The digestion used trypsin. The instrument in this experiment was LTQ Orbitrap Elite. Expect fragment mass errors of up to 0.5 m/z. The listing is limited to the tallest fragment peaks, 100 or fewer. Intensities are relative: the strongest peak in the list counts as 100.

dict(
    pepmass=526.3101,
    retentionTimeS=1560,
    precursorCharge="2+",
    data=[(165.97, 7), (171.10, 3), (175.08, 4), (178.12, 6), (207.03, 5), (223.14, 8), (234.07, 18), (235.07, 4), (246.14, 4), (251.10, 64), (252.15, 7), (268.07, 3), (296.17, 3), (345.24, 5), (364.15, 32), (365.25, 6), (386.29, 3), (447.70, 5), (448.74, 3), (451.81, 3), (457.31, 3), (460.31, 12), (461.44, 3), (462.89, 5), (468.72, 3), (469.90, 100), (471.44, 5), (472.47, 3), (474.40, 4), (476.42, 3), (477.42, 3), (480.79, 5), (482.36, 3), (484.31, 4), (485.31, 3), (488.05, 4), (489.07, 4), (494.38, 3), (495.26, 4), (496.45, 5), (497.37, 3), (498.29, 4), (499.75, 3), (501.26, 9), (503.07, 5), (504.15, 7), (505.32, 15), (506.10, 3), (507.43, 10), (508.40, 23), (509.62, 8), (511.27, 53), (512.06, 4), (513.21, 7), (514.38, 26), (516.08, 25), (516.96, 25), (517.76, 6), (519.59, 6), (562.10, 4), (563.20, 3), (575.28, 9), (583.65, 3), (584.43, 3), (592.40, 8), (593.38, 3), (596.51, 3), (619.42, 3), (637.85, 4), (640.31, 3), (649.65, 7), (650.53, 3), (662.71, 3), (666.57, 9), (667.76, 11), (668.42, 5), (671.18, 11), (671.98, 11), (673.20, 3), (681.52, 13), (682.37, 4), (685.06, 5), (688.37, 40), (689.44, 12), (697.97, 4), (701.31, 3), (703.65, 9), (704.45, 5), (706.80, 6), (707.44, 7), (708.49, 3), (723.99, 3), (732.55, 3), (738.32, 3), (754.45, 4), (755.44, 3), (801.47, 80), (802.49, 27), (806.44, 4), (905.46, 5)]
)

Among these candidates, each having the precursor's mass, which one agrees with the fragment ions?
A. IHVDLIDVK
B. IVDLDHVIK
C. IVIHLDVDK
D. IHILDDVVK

Choice D (IHILDDVVK).

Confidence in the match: near certain, 99%
Labelled peaks:
y8^2	469.90
y7	801.47
b2	251.10
y6	688.37
b3	364.15
y7 13C	802.49
b2-17	234.07
y4	460.31
y6 13C	689.44
y5	575.28
b5	592.40
a2	223.14
b6	707.44
b3 13C	365.25
y3	345.24
b8	905.46
y2	246.14
b7	806.44
y4 13C	461.44
b5 13C	593.38
b6 13C	708.49